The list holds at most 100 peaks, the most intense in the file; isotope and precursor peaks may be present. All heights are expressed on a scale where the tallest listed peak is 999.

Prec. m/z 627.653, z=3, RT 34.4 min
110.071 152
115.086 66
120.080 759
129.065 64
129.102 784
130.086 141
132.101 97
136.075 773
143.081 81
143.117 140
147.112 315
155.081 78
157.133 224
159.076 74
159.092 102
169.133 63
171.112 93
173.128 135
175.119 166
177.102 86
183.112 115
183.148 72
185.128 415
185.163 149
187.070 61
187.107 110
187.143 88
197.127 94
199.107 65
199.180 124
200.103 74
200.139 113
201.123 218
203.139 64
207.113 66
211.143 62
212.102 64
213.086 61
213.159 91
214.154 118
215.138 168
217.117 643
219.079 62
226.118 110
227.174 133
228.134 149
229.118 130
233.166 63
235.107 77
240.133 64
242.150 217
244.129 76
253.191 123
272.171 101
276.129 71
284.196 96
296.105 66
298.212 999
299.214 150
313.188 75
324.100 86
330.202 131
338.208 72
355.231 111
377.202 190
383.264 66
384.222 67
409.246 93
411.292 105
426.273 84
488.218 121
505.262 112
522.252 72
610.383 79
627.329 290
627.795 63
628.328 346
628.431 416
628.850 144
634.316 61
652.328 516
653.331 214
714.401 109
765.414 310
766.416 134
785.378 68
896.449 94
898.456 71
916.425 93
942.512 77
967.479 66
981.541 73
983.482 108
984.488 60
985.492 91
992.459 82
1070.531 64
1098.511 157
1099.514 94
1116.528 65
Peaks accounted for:
- immonium F, 120.08
- y1-H2O+, 129.10
- y1-NH3+, 130.09
- y1+, 147.11
- a2+, 201.12
- b2+, 229.12
- y4-H2O++, 244.13
- y3+, 377.20
- y4+, 505.26
- y5-H2O+, 634.32
- y5+, 652.33
- y5+ iso1, 653.33
- y6+, 765.41
- y6+ iso1, 766.42
- y7+, 896.45
- b8+, 898.46
- b9-H2O+, 967.48
- y8+, 983.48
- y8+ iso1, 984.49
- b9+, 985.49
- y9+, 1098.51
- y9+ iso1, 1099.51
- b10+, 1116.53
Likeliest peptide: IDKLNQADSMIFQTEK, almost certain, 99%
Explained intensity: 31%
Residues whose order the peaks leave open: I1-D2, K3-A7, T14-E15

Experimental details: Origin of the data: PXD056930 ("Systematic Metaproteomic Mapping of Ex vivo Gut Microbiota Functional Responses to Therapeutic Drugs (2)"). Sample conditions: organism: human gut metagenome; material: feces (ex vivo cultured gut microbiota). Proteolysis was carried out with trypsin. Acquisition: HCD on Orbitrap Exploris 480.